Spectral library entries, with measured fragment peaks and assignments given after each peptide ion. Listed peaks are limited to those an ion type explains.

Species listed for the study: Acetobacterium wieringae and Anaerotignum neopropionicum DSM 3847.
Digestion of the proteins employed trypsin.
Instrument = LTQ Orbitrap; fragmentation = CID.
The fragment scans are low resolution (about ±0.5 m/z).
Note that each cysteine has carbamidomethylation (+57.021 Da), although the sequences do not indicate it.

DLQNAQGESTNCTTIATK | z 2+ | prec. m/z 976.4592
319.27[266] (y3+)
432.46[125] (y4+)
533.25[77] (y5+)
542.26[300] (b5+)
634.37[103] (y6+)
653.37[147] (b6-NH3+)
670.15[197] (b6+)
727.39[59] (b7+)
794.60[155] (y7+)
798.26[72] (y15++)
838.40[103] (b8-H2O+)
839.41[335] (b8-NH3+)
856.29[244] (b8+)
862.61[292] (y16++)
908.52[302] (y8+)
943.38[107] (b9+)
967.58[70] (precursor-H2O++)
1009.42[291] (y9+)
1010.49[75] (y9+ M+1)
1044.43[89] (b10+)
1096.49[829] (y10+)
1097.63[155] (y10+ M+1)
1225.47[198] (y11+)
1264.57[132] (y12-H2O+)
1282.57[999] (y12+)
1283.54[270] (y12+ M+1)
1392.82[67] (y13-H2O+)
1393.59[68] (y13-NH3+)
1394.42[69] (y13-NH3+ M+1)
1410.55[436] (y13+)
1411.54[131] (y13+ M+1)
1419.51[60] (b13+)
1481.69[222] (y14+)
1502.45[82] (b14-H2O+)
1520.64[86] (b14+)
1595.69[165] (y15+)
1615.77[280] (b15-H2O+)
1616.62[307] (b15-NH3+)
1617.55[61] (b15-NH3+ M+1)
1633.58[741] (b15+)
1634.63[328] (b15+ M+1)
1704.63[267] (b16+)
1805.53[130] (b17+)
Conf.: 99%